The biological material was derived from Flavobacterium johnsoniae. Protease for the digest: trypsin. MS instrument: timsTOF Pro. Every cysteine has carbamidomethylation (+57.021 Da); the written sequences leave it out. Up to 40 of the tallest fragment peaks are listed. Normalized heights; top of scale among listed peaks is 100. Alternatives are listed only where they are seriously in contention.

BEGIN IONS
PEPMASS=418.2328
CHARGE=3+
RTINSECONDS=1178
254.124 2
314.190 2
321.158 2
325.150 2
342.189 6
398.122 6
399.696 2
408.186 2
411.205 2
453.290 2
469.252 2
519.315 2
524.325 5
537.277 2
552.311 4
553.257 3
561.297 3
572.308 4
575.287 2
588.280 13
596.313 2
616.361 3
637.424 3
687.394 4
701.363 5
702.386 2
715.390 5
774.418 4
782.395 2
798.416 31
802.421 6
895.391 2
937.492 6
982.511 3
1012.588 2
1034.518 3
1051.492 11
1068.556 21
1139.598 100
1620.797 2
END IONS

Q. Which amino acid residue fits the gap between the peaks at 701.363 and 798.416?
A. The separation is 97.053, consistent with proline (P) at residue mass 97.053.

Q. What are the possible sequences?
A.
  IANRPIYSYR [very strong]

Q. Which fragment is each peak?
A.
588.280: y(4)
701.363: y(5)
798.416: y(6)
1068.556: y(8)
1139.598: y(9)
321.158: y(2)-NH3
408.186: y(3)-NH3
937.492: y(7)-NH3
469.252: y(7)-NH3(2+)
561.297: y(9)-H2O(2+)
342.189: internal-ANR

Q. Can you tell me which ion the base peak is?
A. m/z 1139.598: y(9), the last 9 residues (ANRPIYSYR), charge 1+.

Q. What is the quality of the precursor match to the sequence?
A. Since the calculated m/z is 418.2314, the error works out to +3.3 ppm.